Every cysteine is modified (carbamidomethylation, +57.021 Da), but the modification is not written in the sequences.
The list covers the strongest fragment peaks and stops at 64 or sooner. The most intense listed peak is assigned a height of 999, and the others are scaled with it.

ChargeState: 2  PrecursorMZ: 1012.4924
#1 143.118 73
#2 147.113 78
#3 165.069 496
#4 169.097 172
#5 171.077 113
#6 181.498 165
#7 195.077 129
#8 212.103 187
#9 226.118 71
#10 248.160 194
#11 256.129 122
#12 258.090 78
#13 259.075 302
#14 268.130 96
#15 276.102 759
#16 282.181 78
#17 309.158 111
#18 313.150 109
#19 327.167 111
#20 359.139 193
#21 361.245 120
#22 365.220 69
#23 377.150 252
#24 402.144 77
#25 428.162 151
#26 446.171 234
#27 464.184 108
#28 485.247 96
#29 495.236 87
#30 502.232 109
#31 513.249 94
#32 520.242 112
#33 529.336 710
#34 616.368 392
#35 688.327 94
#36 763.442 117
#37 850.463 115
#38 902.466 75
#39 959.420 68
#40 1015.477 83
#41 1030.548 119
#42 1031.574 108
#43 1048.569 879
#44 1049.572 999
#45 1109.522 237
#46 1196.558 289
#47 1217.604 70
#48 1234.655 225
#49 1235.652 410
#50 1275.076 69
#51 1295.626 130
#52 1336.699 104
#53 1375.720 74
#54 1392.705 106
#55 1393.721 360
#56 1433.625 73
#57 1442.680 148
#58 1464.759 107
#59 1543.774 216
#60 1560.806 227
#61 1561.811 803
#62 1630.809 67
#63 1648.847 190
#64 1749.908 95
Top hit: M[Oxidation]QTSPAGTWPTSFSPALTK
Certainty: 99%
Alternative assignments: n/a
Elemental formula: C90H138N22O29S
Mass error: -0.9 ppm
Intensity explained: 58%
Bonds covered: 13 of 18
Protein: Phosphate carrier, putative (TGME49_278990, A0A125YTR3)
Peak identities: y1 = 147.113; int(PA) = 169.097; b2-CH4SO = 212.103; int(PAG) = 226.118; y2 = 248.160; int(SPA) = 256.129; b2-H2O = 258.090; b2-NH3 = 259.075; b2 = 276.102; int(PAL) = 282.181; b3-CH4SO = 313.150; int(PAGT) = 327.167; b3-H2O = 359.139; y3 = 361.245; b3 = 377.150; b4-H2O = 446.171; b4 = 464.184; int(PAGTW) = 513.249; int(PTSFS) = 520.242; y5 = 529.336; y6 = 616.368; y7 = 763.442; y8 = 850.463; y10-H2O = 1030.548; y10 = 1048.569; y10 isotope = 1049.572; y11 = 1234.655; y13 = 1392.705; y15-NH3 = 1543.774; y15 = 1560.806; y16-NH3 = 1630.809

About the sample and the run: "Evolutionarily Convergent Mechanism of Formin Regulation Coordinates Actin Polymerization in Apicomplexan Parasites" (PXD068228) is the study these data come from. Taxon: Toxoplasma gondii ME49. The sample: strain: ME49; extract: in-gel tryptic digest. The digest was prepared with trypsin. The mass spectrometer used for acquisition was Orbitrap Eclipse.